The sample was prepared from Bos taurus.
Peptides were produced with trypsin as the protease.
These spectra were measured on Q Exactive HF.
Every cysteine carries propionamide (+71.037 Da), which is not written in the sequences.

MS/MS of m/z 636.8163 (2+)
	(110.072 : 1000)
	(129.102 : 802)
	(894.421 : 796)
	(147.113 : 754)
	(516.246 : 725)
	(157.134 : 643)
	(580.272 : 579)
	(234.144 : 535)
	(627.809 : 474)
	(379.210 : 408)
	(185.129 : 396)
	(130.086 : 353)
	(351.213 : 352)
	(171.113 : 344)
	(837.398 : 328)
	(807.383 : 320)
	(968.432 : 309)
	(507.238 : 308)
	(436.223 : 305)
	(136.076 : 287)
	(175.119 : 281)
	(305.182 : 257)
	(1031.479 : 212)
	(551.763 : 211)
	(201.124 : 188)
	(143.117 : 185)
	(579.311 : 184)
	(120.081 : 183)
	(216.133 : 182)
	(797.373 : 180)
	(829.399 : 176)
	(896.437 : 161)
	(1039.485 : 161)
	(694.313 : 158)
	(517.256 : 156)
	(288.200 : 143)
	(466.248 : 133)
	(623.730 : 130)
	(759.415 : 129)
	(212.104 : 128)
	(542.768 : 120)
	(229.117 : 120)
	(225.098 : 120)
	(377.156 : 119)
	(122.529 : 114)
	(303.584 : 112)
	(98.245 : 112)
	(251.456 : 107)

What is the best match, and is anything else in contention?
LGAHSLEEMASK
Probability correct: 0.99

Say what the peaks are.
110.072 is Imm-H; 129.102 is y1-H2O; 130.086 is y1-NH3; 143.117 is a2; 147.113 is y1; 171.113 is b2; 201.124 is SL internal; 216.133 is y2-H2O; 225.098 is HS internal; 234.144 is y2; 305.182 is y3; 351.213 is a4; 379.210 is b4; 436.223 is y4; 466.248 is b5; 507.238 is y9-H2O^2; 516.246 is y9^2; 551.763 is y10^2; 580.272 is y11^2; 627.809 is precursor-H2O^2; 694.313 is y6; 807.383 is y7; 837.398 is b8; 894.421 is y8; 1031.479 is y9; 1039.485 is b10

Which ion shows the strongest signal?
The peak at m/z 110.072 is assigned to Imm-H, which represents the immonium ion of histidine.

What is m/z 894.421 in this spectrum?
At m/z 894.421 the ion is y8, which denotes the last 8 residues (SLEEMASK), charge 1+.

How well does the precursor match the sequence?
The error is 0.0 ppm, given a calculated m/z of 636.8163.

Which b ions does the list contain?
b2, b4, b5, b8 and b10.